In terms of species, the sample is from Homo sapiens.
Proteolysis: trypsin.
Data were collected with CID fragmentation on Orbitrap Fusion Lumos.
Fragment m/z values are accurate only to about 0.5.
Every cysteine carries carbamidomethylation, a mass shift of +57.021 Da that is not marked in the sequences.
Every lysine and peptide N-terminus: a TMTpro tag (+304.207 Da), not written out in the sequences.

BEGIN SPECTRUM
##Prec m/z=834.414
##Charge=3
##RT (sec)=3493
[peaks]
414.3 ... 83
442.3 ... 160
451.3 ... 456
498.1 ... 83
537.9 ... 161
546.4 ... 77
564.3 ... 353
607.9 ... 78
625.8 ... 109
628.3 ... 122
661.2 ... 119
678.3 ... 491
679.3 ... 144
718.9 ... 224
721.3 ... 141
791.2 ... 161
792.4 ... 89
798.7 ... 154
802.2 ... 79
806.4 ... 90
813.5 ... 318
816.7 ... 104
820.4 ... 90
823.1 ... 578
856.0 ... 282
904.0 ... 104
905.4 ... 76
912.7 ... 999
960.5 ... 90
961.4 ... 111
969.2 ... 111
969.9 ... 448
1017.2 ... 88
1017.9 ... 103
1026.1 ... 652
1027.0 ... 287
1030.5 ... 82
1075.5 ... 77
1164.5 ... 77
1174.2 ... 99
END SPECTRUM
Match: HP(ox)ECFVCADCNLNLK (confidence 60%)
Measured neutral mass: 2500.220 Da
Fragment ions: [(414.3, "a(1)"), (442.3, "b(1)"), (451.3, "y(1)"), (546.4, "y(2)-H2O"), (564.3, "y(2)"), (625.8, "b(7)++"), (661.2, "b(8)++"), (678.3, "y(3)"), (679.3, "y(3) M+1"), (718.9, "b(9)++"), (798.7, "b(10)++"), (820.4, "y(11)-H2O++"), (856.0, "b(11)++"), (905.4, "y(5)"), (912.7, "b(12)++"), (960.5, "b(13)-H2O++"), (969.9, "b(13)++"), (1026.1, "b(14)++"), (1030.5, "y(14)++")]